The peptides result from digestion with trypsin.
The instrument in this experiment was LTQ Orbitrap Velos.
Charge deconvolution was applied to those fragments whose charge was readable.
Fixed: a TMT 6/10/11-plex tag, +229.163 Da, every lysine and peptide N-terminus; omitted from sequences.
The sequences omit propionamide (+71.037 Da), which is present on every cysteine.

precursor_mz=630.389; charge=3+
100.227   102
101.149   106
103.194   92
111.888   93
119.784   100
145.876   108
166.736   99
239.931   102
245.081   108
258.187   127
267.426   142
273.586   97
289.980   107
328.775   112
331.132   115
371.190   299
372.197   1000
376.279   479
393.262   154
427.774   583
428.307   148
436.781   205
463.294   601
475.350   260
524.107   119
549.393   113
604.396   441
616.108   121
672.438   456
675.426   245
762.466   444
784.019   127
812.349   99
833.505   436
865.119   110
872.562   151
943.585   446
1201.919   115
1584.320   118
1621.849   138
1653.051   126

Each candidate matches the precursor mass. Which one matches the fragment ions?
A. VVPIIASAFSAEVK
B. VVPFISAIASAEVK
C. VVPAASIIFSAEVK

B
Matched b and y ions: 6 for A, 9 for B and 6 for C.

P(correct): 99%
Annotated peaks: y1 = 376.279; b4 = 672.438; b7 = 943.585; y5 = 762.466; y3 = 604.396; y6 = 833.505; y2 = 475.350; y4 = 675.426; b6 = 872.562; b2 = 428.307